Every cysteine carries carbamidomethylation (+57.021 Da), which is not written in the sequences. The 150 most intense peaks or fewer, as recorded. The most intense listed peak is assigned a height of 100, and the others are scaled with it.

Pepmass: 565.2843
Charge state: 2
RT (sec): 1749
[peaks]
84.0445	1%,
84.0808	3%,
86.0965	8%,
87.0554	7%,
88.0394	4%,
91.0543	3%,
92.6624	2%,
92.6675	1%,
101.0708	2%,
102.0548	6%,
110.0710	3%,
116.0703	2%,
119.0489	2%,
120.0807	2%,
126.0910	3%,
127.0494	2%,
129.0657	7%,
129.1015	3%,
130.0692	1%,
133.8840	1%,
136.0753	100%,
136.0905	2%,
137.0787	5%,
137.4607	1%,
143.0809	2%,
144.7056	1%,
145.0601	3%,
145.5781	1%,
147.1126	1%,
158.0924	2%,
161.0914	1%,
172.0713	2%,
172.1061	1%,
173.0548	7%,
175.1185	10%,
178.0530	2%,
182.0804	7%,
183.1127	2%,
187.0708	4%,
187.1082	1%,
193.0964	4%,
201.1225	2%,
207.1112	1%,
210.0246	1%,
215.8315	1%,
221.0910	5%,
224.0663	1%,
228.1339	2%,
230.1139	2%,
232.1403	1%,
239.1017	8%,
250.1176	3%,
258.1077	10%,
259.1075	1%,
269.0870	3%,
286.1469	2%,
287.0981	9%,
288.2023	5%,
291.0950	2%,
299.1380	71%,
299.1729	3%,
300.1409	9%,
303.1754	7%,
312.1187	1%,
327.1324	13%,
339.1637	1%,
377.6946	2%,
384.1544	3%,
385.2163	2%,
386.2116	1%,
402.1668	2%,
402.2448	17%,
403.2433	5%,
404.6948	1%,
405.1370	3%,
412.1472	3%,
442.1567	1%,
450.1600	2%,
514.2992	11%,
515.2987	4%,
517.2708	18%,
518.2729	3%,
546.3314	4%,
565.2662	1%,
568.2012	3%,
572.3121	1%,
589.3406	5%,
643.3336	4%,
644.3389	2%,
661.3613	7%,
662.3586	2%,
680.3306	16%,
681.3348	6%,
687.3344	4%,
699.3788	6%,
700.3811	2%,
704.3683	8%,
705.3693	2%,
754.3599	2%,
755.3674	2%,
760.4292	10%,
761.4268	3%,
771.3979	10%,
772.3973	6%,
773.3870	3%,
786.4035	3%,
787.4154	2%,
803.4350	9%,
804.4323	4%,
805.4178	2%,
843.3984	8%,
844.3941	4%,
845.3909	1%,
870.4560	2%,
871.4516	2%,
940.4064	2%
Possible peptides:
- YYVDSVK(carb)GR (confidence 75%)
Neutral mass: 1128.554 Da
Assigned peaks: y1 at 175.1185, y2 at 232.1403, y3 at 403.2433, y5 at 589.3406, y6 at 704.3683, y7 at 803.4350, b2 at 327.1324, y1-17 at 158.0924, y3-17 at 386.2116, y5-17 at 572.3121, y6-17 at 687.3344, y7-17 at 786.4035, a2 at 299.1380, internal SV at 187.1082, imm. D at 88.0394, imm. Y at 136.0753, imm. Y+i at 137.0787, a2+i at 300.1409, y6+i at 705.3693, y7+i at 804.4323

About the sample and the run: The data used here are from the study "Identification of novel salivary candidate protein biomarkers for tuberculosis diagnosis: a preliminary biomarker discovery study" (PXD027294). Sample species: Homo sapiens. Salivary proteins methanol/chloroform precipitated, FASP trypsin digestion, C18 desalting; nanoLC C18 (60 min 6-40% acetonitrile gradient) on Q Exactive Orbitrap, top-10 data-dependent acquisition, positive mode. Sample conditions: material: saliva. Protein digestion was performed with trypsin. Instrument: Q Exactive (fragmentation by HCD).